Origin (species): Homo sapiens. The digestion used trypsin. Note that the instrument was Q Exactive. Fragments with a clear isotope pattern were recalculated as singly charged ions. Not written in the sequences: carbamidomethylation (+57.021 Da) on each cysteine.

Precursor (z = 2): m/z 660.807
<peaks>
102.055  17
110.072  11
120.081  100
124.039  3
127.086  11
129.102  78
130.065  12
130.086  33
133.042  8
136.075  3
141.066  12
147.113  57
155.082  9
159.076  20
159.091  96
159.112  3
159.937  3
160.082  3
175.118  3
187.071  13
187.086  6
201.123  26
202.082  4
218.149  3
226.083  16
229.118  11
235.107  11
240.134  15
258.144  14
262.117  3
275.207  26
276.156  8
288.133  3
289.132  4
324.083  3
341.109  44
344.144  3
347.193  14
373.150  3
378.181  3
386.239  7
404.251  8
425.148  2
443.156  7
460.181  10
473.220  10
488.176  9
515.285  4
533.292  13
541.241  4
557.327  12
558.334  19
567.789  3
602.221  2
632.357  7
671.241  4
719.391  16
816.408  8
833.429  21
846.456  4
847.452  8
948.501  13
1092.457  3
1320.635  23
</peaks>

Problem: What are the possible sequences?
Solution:
* (-17.03)-QNDFNSVEEKK [0.99]

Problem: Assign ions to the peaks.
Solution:
102.055  imm(E)
120.081  imm(F)
129.102  y1-H2O
130.086  y1-NH3
147.113  y1
201.123  int VE-CO
202.082  int NS
226.083  b2
229.118  int VE
240.134  int EK-H2O
258.144  int EK
262.117  int FN
275.207  y2
324.083  b3-NH3
341.109  b3
386.239  y3-H2O
404.251  y3
460.181  a4
488.176  b4
515.285  y4-H2O
533.292  y4
602.221  b5
632.357  y5
671.241  b6-H2O
719.391  y6
816.408  y7-NH3
833.429  y7

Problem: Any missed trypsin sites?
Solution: Missed after K10; count 1.